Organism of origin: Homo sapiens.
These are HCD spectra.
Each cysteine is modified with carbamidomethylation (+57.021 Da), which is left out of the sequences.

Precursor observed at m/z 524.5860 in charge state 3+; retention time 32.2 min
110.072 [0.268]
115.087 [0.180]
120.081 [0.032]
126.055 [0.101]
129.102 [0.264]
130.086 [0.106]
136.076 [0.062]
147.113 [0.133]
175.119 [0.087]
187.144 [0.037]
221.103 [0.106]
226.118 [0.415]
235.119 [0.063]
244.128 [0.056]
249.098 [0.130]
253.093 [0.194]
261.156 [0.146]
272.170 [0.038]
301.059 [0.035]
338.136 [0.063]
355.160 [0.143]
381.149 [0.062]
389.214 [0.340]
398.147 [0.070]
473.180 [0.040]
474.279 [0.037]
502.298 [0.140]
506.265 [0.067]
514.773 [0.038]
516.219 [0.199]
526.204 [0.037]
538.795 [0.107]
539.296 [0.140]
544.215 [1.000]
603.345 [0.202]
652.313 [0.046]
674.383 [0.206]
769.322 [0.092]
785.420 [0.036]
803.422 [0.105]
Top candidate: HDYGAPQEATLGANK [99%]
Chemical formula: C67H102N20O24 | Calculated monoisotopic mass: 1570.7376 Da | Mass error: -0.9 ppm | Matched intensity: 76% | Cleavages seen: 10 of 14 | From protein: Peptidyl-prolyl cis-trans isomerase FKBP10 (FKBP10, Q96AY3) | Protein positions: 420-434 | Species: Homo sapiens | Residues whose order the peaks leave open: H1-D2, Y3-G4, P6-Q7, G12-A13
Fragment ions: y1 (147.113) | y2 (261.156) | y4 (389.214) | y5 (502.298) | y6 (603.345) | y7 (674.383) | y8 (803.422) | y10^2+ (514.773) | b2 (253.093) | b4 (473.180) | b5 (544.215) | b7 (769.322) | y1-H2O (129.102) | y1-NH3 (130.086) | y2-NH3 (244.128) | y8-H2O (785.420) | b3-H2O (398.147) | b5-H2O (526.204) | a5 (516.219) | internal PQ (226.118) | internal PQE (355.160) | imm. H (110.072) | imm. Y (136.076)